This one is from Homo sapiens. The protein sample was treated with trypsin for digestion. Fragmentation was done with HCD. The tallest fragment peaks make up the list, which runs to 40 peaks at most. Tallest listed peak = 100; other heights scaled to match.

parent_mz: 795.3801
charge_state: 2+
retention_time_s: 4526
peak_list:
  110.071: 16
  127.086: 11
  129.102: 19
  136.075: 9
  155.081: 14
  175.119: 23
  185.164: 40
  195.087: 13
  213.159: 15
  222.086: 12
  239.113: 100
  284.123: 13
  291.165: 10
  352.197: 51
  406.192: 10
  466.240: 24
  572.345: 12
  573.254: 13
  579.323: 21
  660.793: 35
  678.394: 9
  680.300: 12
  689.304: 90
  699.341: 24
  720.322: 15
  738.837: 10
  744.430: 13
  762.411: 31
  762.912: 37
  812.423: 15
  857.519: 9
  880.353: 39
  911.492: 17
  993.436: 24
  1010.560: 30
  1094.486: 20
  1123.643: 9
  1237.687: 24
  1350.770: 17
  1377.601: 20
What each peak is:
175.12: y1
573.25: y4
720.32: y5
880.35: y6
993.44: y7
1094.49: y8
660.79: y10^2
1377.60: y11
689.30: y11^2
738.84: y12^2
213.16: b2
680.30: y11-H2O^2
185.16: a2
127.09: int(GP-CO)
155.08: int(GP)
239.11: int(TH)
284.12: int(GPE)
110.07: immonium H
Possible sequences:
* LVGPETLC(cam)FC(cam)THR, probability 0.99
Error: -2.1 ppm; Intensity explained: 55%; Bond coverage: 9 of 12; Protein match: Protein FAM221A (FAM221A, A4D161); Protein positions: 68-80; Species: Homo sapiens; Observed mass: 1588.746 Da